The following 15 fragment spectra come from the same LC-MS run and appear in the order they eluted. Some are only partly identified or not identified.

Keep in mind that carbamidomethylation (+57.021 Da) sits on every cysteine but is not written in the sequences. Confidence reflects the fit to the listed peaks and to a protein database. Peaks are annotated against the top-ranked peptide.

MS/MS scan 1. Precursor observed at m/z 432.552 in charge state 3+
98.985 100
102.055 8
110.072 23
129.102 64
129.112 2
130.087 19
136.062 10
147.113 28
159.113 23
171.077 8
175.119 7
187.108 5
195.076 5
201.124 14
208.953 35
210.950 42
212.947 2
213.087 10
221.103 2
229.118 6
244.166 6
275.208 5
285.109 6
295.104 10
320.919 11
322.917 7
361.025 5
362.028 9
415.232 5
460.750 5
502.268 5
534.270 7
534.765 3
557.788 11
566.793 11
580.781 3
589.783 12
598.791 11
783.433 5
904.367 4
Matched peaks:
147.113: y1
275.208: y2
783.433: y6
460.750: y7(2+)
534.270: y8(2+)
598.791: y9(2+)
229.118: b2
129.102: y1-H2O
130.087: y1-NH3
502.268: y8-CH4SO(2+)
566.793: y9-CH4SO(2+)
589.783: y9-H2O(2+)
201.124: a2
102.055: Imm-E
110.072: Imm-H
ID: VEM[Oxidation]HHEELKK
Conf.: almost certain
Also possible: none

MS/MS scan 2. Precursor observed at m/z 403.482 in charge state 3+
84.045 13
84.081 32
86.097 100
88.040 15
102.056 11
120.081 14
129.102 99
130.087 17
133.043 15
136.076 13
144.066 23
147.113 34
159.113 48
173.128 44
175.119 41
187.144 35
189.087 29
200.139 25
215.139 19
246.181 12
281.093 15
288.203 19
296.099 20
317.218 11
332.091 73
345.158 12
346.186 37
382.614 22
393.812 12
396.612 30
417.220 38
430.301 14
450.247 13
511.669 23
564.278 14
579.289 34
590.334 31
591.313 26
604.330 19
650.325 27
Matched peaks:
175.119: y1
346.186: y3
417.220: y4
511.669: y8(2+)
159.113: a2
84.045: Imm-E-H2O
102.056: Imm-E
133.043: Imm-C(cam)
136.076: Imm-Y
ID: SVCYDEAGNR plus a calcium ion in place of two protons (+37.947 Da), site not determined
Conf.: about even
Also possible: none

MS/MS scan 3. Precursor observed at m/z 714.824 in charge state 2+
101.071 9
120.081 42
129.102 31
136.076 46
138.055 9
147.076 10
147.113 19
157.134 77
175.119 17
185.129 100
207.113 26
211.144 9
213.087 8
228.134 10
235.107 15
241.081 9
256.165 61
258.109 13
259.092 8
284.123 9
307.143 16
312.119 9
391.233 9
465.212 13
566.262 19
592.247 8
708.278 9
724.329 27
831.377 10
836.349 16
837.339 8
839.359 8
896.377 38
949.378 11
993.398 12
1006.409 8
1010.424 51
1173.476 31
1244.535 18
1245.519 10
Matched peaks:
147.113: y1
307.143: y2
465.212: y4
566.262: y5
724.329: y7
839.359: y8
896.377: y9
1010.424: y10
1173.476: y11
185.129: b2
256.165: b3
129.102: y1-H2O
993.398: y10-NH3
157.134: a2
207.113: int. AY-CO
235.107: int. AY
136.076: Imm-Y
ID: ALAYNGDGTTGTCK
Conf.: almost certain
Also possible: none

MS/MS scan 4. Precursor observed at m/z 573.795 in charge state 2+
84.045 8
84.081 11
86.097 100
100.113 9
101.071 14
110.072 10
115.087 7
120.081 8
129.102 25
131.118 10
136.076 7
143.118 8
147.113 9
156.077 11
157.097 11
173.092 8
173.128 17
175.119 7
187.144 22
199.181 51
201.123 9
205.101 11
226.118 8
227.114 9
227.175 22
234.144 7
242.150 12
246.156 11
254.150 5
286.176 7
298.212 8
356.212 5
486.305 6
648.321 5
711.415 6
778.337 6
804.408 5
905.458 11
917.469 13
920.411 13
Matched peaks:
156.077: y1
227.114: y2
778.337: y7
920.411: y9
227.175: b2
298.212: b3
199.181: a2
173.092: int. AT
86.097: Imm-L/I
110.072: Imm-H
136.076: Imm-Y
ID: LIAATTAYDAH
Conf.: almost certain
Also possible: none

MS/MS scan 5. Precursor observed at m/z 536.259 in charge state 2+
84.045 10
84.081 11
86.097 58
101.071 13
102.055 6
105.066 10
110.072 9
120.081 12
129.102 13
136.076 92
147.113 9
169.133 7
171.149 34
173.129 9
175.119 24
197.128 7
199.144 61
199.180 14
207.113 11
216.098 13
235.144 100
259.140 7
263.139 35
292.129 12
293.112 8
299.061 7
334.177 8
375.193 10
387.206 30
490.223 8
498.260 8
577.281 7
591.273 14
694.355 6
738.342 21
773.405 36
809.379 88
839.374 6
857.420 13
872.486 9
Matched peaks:
175.119: y1
490.223: y4
591.273: y5
738.342: y6
809.379: y7
263.139: b2
334.177: b3
235.144: a2
84.045: Imm-E-H2O
102.055: Imm-E
120.081: Imm-F
136.076: Imm-Y
ID: YVAFTDAER
Conf.: almost certain
Also possible: none

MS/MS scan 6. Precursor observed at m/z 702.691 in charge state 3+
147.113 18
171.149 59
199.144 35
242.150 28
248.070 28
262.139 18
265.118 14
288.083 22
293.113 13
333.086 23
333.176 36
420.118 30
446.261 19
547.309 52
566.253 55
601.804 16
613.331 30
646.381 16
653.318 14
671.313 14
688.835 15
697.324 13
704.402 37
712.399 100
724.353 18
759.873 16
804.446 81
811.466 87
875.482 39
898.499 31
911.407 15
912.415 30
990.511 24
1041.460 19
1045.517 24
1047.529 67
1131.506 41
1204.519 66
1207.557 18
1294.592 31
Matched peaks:
147.113: y1
262.139: y2
333.176: y3
446.261: y4
547.309: y5
646.381: y6
804.446: y8
875.482: y9
990.511: y10
1047.529: y11
1207.557: y12
1294.592: y13
613.331: b6
712.399: b7
811.466: b8
898.499: b9
171.149: int. VV-CO
199.144: int. VV
248.070: int. SC
333.086: int. CGD
420.118: int. SCGD
ID: KPTGQTVVSCGDATGVTLADK with an M+1 precursor
Conf.: almost certain
Also possible: none

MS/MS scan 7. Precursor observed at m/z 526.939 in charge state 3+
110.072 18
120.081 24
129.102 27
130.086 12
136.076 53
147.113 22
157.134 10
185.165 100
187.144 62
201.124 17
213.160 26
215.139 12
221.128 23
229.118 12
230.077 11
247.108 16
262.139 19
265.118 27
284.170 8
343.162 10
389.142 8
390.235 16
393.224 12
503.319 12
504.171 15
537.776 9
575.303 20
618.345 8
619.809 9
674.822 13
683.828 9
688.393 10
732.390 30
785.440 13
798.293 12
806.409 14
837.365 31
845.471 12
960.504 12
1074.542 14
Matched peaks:
147.113: y1
262.139: y2
390.235: y3
503.319: y4
618.345: y5
732.390: y6
845.471: y7
960.504: y8
1074.542: y9
537.776: y9(2+)
683.828: y11(2+)
213.160: b2
129.102: y1-H2O
130.086: y1-NH3
674.822: y11-H2O(2+)
185.165: a2
201.124: int. VE-CO
229.118: int. VE
230.077: int. ND
343.162: int. NDI
136.076: Imm-Y
ID: LVEYNDINDIKDK
Conf.: almost certain
Also possible: none

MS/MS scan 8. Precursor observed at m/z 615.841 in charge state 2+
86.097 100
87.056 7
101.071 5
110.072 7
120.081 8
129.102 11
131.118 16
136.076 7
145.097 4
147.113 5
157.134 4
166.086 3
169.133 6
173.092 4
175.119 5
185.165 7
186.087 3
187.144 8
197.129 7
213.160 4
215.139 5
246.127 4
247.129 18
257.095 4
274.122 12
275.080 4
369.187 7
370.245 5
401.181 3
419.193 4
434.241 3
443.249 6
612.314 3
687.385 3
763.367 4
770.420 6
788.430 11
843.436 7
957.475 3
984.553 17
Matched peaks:
247.129: y2
443.249: y4
370.245: b3
687.385: b6
788.430: b7
984.553: b9
770.420: b7-H2O
434.241: b8-H2O(2+)
169.133: int. PV-CO
185.165: int. VI-CO
197.129: int. PV
213.160: int. VI
419.193: int. PGYT
86.097: Imm-L/I
101.071: Imm-Q
136.076: Imm-Y
ID: KIQPGYTPVID
Conf.: more likely than not
Also possible: none

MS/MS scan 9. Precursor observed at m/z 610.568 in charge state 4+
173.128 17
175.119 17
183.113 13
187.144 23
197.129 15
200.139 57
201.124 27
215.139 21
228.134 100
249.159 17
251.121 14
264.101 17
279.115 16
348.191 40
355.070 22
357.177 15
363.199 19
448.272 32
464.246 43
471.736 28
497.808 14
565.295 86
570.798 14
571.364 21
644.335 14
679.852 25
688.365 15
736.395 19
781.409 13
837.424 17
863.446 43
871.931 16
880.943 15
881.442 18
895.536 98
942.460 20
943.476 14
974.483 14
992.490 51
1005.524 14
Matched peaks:
175.119: y1
363.199: y3
464.246: y4
565.295: y5
570.798: b10(2+)
644.335: b11(2+)
679.852: b12(2+)
736.395: b13(2+)
837.424: b15(2+)
880.943: b16(2+)
871.931: b16-H2O(2+)
357.177: int. QDL
881.442: b16(2+) isotope
ID: VKHPQDLNHAFALSDSLTTTSR with an M+1 precursor
Conf.: highly likely
Also possible: none

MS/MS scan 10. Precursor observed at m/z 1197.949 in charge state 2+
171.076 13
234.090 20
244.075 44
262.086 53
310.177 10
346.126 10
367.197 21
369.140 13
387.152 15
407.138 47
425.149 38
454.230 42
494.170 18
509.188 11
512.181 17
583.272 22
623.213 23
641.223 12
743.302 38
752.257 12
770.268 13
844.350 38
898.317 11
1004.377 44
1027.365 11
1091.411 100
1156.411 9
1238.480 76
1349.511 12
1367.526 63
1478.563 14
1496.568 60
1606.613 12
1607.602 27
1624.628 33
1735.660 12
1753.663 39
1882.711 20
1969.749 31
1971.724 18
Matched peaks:
310.177: y2
367.197: y3
454.230: y4
583.272: y5
743.302: y6
844.350: y7
1004.377: y8
1091.411: y9
1238.480: y10
1367.526: y11
1496.568: y12
1624.628: y13
1753.663: y14
1882.711: y15
1969.749: y16
262.086: b2
425.149: b3
512.181: b4
641.223: b5
770.268: b6
898.317: b7
1027.365: b8
1156.411: b9
1349.511: y11-H2O
1478.563: y12-H2O
1606.613: y13-H2O
1607.602: y13-NH3
1735.660: y14-H2O
244.075: b2-H2O
407.138: b3-H2O
494.170: b4-H2O
623.213: b5-H2O
752.257: b6-H2O
234.090: a2
346.126: int. SEE
369.140: int. EEQ-H2O
387.152: int. EEQ
509.188: int. YSEE
ID: CTYSEEQEEFSCTCESGYK with an M+1 precursor
Conf.: almost certain
Also possible: none

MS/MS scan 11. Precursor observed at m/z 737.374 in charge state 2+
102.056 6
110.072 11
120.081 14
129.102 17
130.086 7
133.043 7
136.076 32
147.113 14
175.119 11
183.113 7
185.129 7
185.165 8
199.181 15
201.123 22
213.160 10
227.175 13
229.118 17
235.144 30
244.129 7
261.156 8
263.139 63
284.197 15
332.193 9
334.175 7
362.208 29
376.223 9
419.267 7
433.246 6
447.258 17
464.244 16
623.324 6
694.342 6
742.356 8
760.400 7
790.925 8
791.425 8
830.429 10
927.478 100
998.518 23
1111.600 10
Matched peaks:
147.113: y1
261.156: y2
332.193: y3
760.400: y6
229.118: b2
129.102: y1-H2O
130.086: y1-NH3
244.129: y2-NH3
102.056: a1
201.123: a2
ID: EVLDQQWEIANK with an M+1 precursor
Conf.: highly likely
Also possible: none

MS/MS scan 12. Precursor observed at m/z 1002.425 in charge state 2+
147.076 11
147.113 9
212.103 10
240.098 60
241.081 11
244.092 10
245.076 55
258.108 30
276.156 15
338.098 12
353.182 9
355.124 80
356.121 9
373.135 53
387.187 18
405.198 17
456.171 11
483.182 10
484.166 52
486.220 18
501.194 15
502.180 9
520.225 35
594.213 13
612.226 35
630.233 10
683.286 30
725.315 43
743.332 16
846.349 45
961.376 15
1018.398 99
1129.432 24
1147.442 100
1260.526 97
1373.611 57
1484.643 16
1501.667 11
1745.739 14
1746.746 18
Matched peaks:
147.113: y1
276.156: y2
405.198: y3
520.225: y4
683.286: y5
846.349: y6
961.376: y7
1018.398: y8
1147.442: y9
1260.526: y10
1373.611: y11
1501.667: y12
1745.739: y14
258.108: b2
373.135: b3
502.180: b4
630.233: b5
387.187: y3-H2O
501.194: y8-NH3(2+)
1129.432: y9-H2O
1484.643: y12-NH3
240.098: b2-H2O
241.081: b2-NH3
355.124: b3-H2O
484.166: b4-H2O
612.226: b5-H2O
725.315: b6-H2O
244.092: int. QD
245.076: int. DE
486.220: int. DEQL
1746.746: y14 isotope
ID: EQDEQLLEGDYYDEEK with an M+1 precursor
Conf.: almost certain
Also possible: none

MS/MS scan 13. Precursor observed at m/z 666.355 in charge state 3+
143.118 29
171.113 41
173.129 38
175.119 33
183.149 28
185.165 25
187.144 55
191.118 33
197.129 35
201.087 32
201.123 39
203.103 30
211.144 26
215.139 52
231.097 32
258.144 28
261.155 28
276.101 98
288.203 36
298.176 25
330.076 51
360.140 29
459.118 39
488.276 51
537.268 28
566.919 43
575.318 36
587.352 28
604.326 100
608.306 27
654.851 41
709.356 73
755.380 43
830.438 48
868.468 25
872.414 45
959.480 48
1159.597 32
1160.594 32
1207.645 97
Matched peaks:
175.119: y1
755.380: y6
868.468: y7
1207.645: y10
604.326: y10(2+)
654.851: y11(2+)
215.139: b2
197.129: b2-H2O
298.176: b3-H2O
187.144: a2
360.140: int. TEE
ID: ITTEELTPLELHENLSR with an M+2 precursor
Conf.: highly likely
Also possible: none

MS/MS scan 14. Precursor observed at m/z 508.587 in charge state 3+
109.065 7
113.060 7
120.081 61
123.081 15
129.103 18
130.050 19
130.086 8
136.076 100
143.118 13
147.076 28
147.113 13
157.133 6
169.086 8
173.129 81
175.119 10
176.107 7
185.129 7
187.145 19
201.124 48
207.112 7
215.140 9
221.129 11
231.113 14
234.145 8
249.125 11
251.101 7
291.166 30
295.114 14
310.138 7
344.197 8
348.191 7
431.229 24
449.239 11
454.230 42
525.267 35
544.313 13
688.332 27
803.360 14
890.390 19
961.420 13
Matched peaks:
147.113: y1
234.145: y2
291.166: y3
454.230: y4
525.267: y5
688.332: y6
803.360: y7
890.390: y8
961.420: y9
201.124: b2
348.191: b3
449.239: b4
129.103: y1-H2O
130.086: y1-NH3
109.065: y2-NH3(2+)
431.229: b4-H2O
544.313: b5-H2O
173.129: a2
157.133: int. IA-CO
185.129: int. IA
187.145: int. TI-CO
215.140: int. TI
221.129: int. FT-CO
231.113: int. FT-H2O
249.125: int. FT
120.081: Imm-F
136.076: Imm-Y
ID: SLFTIASDYAYGSK with an M+1 precursor
Conf.: almost certain
Also possible: none

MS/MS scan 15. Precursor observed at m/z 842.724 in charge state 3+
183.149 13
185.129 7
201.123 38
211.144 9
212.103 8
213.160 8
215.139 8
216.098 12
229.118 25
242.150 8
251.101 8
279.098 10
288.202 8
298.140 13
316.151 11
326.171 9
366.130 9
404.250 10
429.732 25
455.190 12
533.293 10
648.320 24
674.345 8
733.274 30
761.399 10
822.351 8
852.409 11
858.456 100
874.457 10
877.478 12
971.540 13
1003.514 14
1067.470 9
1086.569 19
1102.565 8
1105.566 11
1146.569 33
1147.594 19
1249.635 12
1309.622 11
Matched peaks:
404.250: y4
533.293: y5
648.320: y6
761.399: y7
858.456: y8
429.732: y8(2+)
971.540: y9
1086.569: y10
1249.635: y11
852.409: y16(2+)
229.118: b2
316.151: b3
822.351: b7
298.140: b3-H2O
201.123: a2
183.149: int. LP-CO
211.144: int. LP
212.103: int. PN
251.101: int. SY
279.098: int. YD
326.171: int. VEP
366.130: int. SYD
455.190: int. PNGAD
ID: DLSYDVEPNGADYDLPIDEGSLK with an M+1 precursor
Conf.: almost certain
Also possible: none

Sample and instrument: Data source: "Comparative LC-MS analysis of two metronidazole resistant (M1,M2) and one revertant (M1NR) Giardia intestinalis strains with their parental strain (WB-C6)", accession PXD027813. Source organism: Giardia lamblia ATCC 50803. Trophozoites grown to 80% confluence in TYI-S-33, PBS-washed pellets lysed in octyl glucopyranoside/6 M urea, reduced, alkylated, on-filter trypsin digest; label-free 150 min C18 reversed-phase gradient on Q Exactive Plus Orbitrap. Proteins were subjected to digestion with trypsin. Spectra were recorded on Q Exactive Plus using HCD fragmentation.